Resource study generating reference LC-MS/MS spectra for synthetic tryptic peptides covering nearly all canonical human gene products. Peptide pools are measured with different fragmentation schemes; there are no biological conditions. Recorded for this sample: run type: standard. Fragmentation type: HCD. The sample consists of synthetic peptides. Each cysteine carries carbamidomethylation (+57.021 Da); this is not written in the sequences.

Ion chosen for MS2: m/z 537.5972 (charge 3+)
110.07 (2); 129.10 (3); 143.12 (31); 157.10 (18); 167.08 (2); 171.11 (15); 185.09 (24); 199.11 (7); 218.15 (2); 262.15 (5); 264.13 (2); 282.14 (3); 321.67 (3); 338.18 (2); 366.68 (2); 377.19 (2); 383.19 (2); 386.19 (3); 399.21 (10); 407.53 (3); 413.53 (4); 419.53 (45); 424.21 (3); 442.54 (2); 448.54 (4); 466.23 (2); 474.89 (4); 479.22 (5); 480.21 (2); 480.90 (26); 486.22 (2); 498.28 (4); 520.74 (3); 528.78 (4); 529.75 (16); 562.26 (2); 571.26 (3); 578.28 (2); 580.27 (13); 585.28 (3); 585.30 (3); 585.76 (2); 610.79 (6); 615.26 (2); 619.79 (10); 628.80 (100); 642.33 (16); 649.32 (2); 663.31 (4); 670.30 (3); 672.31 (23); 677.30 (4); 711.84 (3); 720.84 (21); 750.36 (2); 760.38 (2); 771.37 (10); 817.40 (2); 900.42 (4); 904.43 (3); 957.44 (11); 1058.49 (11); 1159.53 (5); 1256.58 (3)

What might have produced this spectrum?
AVPSPTTGEEGSVHSR (firm)

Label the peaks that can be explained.
262.15 (y2), 399.21 (y3), 498.28 (y4), 642.33 (y6), 321.67 (y6++), 771.37 (y7), 386.19 (y7++), 900.42 (y8), 957.44 (y9), 479.22 (y9++), 1058.49 (y10), 529.75 (y10++), 1159.53 (y11), 580.27 (y11++), 1256.58 (y12), 628.80 (y12++), 672.31 (y13++), 448.54 (y13+++), 720.84 (y14++), 480.90 (y14+++), 171.11 (b2), 377.19 (y7-H2O++), 520.74 (y10-H2O++), 571.26 (y11-H2O++), 619.79 (y12-H2O++), 663.31 (y13-H2O++), 711.84 (y14-H2O++), 143.12 (a2), 157.10 (int. PS-CO), 167.08 (int. PS-H2O), 185.09 (int. PS), 199.11 (int. PT), 264.13 (int. PSP-H2O), 282.14 (int. PSP), 383.19 (int. PSPT), 486.22 (int. PTTGE), 615.26 (int. PTTGEE), 110.07 (imm. H)